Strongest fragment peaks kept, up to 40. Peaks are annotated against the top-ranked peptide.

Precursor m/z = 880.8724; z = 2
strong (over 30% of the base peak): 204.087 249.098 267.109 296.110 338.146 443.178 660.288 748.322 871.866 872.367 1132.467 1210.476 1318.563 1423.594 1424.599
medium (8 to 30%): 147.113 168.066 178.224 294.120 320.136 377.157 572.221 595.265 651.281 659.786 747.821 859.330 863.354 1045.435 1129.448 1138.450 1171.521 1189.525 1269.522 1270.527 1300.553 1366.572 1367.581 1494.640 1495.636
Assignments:
y_1	147.113
y_2	296.110
y_3	443.178
y_4	572.221
y_7	859.330
y_9	1045.435
y_10	1132.467
y_11	1269.522
y_12	1366.572
y_13	1423.594
y_14	1494.640
y_14++	747.821
b_2	267.109
b_3	338.146
b_12	1189.525
b_12++	595.265
b_13	1318.563
b_13++	659.786
b_2-H2O	249.098
b_3-H2O	320.136
b_4-H2O	377.157
b_12-H2O	1171.521
b_13-H2O	1300.553
precursor-H2O++	871.866
b_13++ 13C	660.288
y_14++ 13C	748.322
precursor-H2O++ 13C	872.367
y_11 13C	1270.527
y_12 13C	1367.581
y_13 13C	1424.599
y_14 13C	1495.636
Leading candidate: EHAGPHSSVSAEEFC[Methylthio]K
How sure: confident, 99%
Modified residues: methylthio (MMTS) blocking on C15
Formula: C73H109N21O26S2
Calculated mass: 1759.7294 Da
Precursor mass error: +0.5 ppm
Cleavages seen: 11 of 15
Protein: Probable helicase senataxin (Setx, A2AKX3)
Protein positions: 1130-1145
Taxon: Mus musculus
Observed mass: 1759.730 Da

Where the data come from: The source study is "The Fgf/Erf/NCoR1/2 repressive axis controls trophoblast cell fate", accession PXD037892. Organism(s): Mus musculus. Peptides were produced with trypsin as the protease. Fragmentation = HCD.